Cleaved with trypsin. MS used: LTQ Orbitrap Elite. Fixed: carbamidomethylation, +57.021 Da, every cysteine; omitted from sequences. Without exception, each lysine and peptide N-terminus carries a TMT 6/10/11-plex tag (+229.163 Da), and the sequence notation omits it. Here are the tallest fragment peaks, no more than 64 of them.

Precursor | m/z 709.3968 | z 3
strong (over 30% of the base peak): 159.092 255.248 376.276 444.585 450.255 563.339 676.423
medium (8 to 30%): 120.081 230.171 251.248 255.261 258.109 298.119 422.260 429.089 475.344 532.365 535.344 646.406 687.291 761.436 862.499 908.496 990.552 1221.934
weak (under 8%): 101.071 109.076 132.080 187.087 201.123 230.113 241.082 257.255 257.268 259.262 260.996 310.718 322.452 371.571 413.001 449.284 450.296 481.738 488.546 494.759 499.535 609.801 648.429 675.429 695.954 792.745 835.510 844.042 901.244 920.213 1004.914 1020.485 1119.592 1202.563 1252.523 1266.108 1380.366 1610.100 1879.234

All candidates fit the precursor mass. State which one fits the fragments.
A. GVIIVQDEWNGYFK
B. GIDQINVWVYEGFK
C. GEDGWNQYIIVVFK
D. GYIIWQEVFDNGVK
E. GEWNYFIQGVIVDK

D, namely GYIIWQEVFDNGVK. Counting the matched b and y ions gives 1 for A, 1 for B, 1 for C, 12 for D and 1 for E.

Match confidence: 99%
Peak annotations:
101.071: Imm-Q
120.081: Imm-F
159.092: Imm-W
230.113: internal QE-CO
230.171: whole tag
258.109: internal QE
376.276: y1
422.260: a2
450.255: b2
475.344: y2
532.365: y3
535.344: a3
563.339: b3
646.406: y4
648.429: a4
676.423: b4
761.436: y5
862.499: b5
908.496: y6
990.552: b6
1119.592: b7